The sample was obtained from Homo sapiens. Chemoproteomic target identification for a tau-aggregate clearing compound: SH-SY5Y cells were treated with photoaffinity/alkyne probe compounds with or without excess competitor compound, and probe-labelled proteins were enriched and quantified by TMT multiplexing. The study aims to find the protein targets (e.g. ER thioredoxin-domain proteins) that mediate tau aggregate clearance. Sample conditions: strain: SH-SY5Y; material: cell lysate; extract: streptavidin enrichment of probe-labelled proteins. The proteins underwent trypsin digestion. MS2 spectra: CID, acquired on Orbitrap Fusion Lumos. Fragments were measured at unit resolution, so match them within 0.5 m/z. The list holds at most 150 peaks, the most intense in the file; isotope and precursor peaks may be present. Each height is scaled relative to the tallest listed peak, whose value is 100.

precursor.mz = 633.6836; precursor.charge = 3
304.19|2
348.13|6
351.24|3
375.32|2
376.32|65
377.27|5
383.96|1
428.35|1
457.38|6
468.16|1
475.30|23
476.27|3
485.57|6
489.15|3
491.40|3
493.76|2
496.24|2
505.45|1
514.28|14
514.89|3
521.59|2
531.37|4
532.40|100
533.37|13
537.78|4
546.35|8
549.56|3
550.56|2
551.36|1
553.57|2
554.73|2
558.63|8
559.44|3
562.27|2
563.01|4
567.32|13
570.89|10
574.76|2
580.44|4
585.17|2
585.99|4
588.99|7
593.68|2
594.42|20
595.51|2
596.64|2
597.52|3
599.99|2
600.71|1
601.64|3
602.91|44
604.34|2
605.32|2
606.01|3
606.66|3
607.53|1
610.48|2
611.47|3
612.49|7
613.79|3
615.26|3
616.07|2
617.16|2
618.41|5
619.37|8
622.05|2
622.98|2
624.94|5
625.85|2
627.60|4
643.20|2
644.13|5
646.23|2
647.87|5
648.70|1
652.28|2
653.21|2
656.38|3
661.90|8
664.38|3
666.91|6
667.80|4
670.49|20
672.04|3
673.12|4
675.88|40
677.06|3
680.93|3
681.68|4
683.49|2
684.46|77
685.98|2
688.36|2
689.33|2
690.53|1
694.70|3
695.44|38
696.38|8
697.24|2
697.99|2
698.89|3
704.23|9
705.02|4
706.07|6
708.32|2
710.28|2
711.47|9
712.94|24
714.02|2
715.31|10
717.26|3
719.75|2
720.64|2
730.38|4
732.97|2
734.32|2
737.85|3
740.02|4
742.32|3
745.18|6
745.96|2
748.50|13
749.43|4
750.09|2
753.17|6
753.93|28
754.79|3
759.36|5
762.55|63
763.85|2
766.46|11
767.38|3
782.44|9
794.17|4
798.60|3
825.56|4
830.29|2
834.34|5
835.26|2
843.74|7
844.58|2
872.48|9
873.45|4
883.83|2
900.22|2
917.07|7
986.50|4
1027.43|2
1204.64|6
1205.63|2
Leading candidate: FRLDNLLNM(ox)AYGVK(tmt)
Probability correct: 99%
Could also be: none found
Modifications: oxidation on M9 and a TMT 6/10/11-plex tag on K14 | Chemical formula: C83[13C]4H140N21[15N]O23S | Intensity explained: 52% | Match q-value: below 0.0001 | Precursor neutral mass: 1898.029 Da | Stretches of unproven order: F1-L6
Interpreted peaks: 376.32 -> y1+ | 377.27 -> y1+ isotope | 475.30 -> y2+ | 476.27 -> y2+ isotope | 514.28 -> y7++ or b4-H2O+ | 532.40 -> y3+ | 533.37 -> y3+ isotope | 567.32 -> b9++ | 570.89 -> y8++ | 602.91 -> b10++ | 684.46 -> b11++ or y10++ | 695.44 -> y4+ | 696.38 -> y4+ isotope | 712.94 -> b12++ | 748.50 -> y5-H2O+ | 759.36 -> b6+ | 762.55 -> b13++ | 766.46 -> y5+ | 767.38 -> y5+ isotope | 872.48 -> b7+ | 873.45 -> b7+ isotope | 986.50 -> b8+ | 1204.64 -> b10+ | 1205.63 -> b10+ isotope